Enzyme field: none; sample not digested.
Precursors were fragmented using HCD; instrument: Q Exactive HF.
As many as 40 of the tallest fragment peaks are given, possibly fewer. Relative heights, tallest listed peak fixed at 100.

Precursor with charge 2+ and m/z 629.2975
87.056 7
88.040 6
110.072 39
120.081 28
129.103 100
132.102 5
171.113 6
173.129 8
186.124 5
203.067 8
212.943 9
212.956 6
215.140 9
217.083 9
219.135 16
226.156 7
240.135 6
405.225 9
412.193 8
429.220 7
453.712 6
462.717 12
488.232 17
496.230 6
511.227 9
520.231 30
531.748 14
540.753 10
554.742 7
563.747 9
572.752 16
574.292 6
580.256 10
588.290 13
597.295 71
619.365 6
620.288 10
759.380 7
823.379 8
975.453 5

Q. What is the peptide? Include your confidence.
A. REFM(ox)KDTDSI, probability 99%

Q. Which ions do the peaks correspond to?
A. [(597.295, "precursor-CH4SO++"), (520.231, "b8++"), (120.081, "imm F"), (219.135, "y2"), (462.717, "b7++"), (580.256, "b4"), (620.288, "precursor-H2O++"), (511.227, "b8-H2O++"), (405.225, "a3"), (563.747, "b9++"), (823.379, "b6"), (412.193, "b6++"), (759.380, "b6-CH4SO"), (554.742, "b9-H2O++"), (453.712, "b7-H2O++"), (88.040, "imm D"), (132.102, "y1"), (975.453, "b8-CH4SO")]

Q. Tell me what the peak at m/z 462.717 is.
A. That's b7++ at m/z 462.717, in other words the first 7 residues (REFMKDT), charge 2+.

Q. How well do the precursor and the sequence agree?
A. The calculated m/z comes out at 629.2926, for an error of +7.7 ppm.

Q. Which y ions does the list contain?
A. y1 and y2.

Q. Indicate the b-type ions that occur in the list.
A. b4, b6, b7, b8 and b9.